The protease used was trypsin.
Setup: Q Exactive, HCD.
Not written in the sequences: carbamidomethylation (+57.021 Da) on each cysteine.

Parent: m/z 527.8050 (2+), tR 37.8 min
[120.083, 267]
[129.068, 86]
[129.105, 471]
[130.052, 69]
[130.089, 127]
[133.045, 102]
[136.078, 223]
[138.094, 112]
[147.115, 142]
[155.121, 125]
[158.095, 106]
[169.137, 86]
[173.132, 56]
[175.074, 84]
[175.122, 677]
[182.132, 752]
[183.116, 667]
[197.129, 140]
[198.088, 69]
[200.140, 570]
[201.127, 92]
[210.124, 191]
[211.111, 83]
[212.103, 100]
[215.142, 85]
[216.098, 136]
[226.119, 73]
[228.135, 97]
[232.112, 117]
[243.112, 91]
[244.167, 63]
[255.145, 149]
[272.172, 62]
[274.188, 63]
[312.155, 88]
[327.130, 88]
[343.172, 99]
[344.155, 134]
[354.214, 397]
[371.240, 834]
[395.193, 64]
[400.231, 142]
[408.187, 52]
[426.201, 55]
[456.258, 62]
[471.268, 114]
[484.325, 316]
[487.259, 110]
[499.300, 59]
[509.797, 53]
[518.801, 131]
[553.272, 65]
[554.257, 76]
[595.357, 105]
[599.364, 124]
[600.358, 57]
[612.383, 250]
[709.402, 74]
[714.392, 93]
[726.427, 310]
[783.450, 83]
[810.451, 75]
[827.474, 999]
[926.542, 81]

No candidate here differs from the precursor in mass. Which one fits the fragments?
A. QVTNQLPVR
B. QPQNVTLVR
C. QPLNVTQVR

Candidate A.

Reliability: almost certain
Annotation:
- 274.188: y2
- 371.240: y3
- 484.325: y4
- 612.383: y5
- 726.427: y6
- 827.474: y7
- 926.542: y8
- 228.135: b2
- 158.095: y1-NH3
- 354.214: y3-NH3
- 595.357: y5-NH3
- 709.402: y6-NH3
- 810.451: y7-NH3
- 210.124: b2-H2O
- 211.111: b2-NH3
- 312.155: b3-NH3
- 426.201: b4-NH3
- 553.272: b5-H2O
- 554.257: b5-NH3
- 200.140: a2
- 518.801: p-H2O²⁺
- 197.129: internal PV
- 198.088: internal TN-H2O
- 216.098: internal TN
- 344.155: internal TNQ